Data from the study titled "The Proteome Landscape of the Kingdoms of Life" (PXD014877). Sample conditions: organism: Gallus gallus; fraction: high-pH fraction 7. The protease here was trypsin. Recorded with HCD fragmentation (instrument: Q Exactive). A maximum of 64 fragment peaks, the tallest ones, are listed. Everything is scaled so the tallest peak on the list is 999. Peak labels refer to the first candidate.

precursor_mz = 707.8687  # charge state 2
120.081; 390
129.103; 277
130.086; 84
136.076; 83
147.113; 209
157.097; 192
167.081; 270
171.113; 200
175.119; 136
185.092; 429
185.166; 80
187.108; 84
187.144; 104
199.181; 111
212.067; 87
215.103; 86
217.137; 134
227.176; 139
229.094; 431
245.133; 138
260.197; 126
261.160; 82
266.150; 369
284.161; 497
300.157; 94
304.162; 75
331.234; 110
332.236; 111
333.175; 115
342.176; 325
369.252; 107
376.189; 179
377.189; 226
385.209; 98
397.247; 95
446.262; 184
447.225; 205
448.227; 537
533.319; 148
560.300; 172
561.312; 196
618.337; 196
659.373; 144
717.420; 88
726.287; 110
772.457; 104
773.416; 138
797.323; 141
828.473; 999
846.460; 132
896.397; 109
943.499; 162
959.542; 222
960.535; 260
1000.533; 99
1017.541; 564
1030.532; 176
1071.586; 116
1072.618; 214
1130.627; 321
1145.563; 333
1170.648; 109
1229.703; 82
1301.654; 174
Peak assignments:
y1 +R: 175.119
y4 +SWL: 561.312
y5 +G: 618.337
y7 +PI: 828.473
y8 +D: 943.499
y9 +S: 1030.532
y10 +D: 1145.563
y12 +GV: 1301.654
b2 +IG: 171.113
b4 +VD: 385.209
Interpretation: IGVDSDPIGSWLR
Probability correct: 99%
Chemical formula: C63H99N17O20 | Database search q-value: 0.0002